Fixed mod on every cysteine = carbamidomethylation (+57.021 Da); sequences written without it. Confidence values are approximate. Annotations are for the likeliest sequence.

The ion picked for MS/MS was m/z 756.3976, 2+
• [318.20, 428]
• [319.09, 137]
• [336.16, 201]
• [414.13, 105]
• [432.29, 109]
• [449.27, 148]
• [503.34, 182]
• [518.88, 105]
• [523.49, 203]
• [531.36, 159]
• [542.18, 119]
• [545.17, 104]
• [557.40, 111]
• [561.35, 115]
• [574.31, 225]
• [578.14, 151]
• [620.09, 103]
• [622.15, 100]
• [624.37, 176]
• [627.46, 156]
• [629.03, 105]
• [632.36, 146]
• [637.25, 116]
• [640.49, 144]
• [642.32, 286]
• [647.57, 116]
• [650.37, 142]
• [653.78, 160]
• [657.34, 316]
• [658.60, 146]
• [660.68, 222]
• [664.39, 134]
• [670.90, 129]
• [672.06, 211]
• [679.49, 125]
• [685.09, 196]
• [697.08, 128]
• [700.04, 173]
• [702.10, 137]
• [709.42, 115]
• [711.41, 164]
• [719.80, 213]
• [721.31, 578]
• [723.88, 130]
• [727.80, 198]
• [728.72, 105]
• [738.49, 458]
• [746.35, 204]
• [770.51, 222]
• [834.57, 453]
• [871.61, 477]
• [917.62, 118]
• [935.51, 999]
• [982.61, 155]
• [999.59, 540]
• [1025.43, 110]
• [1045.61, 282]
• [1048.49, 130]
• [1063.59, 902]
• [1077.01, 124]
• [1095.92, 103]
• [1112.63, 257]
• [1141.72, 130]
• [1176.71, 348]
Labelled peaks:
* 318.20 = b3-H2O
* 336.16 = b3
* 432.29 = y4
* 449.27 = b4
* 503.34 = y5
* 574.31 = y6
* 650.37 = a6
* 721.31 = y7
* 834.57 = y8
* 935.51 = y9
* 1045.61 = y10-H2O
* 1063.59 = y10
* 1176.71 = y11
Possible sequences: {"TSFLQTIM[+15.9949]AALGSR": "99%"}
Mods: oxidation on M8; Chemical formula: C65H110N18O21S; Calculated mass: 1510.7814 Da; Mass error: -0.5 ppm; Cleavages seen: 8 of 13; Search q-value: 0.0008; Order not fixed by the main ion series: T1-F3, L11-R14

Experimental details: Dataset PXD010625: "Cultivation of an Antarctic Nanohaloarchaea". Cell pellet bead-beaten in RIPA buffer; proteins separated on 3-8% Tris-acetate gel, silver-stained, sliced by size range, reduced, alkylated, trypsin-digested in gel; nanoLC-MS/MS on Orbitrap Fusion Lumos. Conditions of this sample: run type: fraction series; organism: Candidatus Nanohaloarchaeum antarcticus with Halorubrum lacusprofundi (enrichment co-culture); material: cells (whole cell protein extract); extract: SDS-PAGE gel slice, in-gel trypsin digest; fraction: gel slice 95-175 kDa. Digestion enzyme: trypsin. Recorded on Orbitrap Fusion Lumos. Fragment tolerance: 0.5 m/z.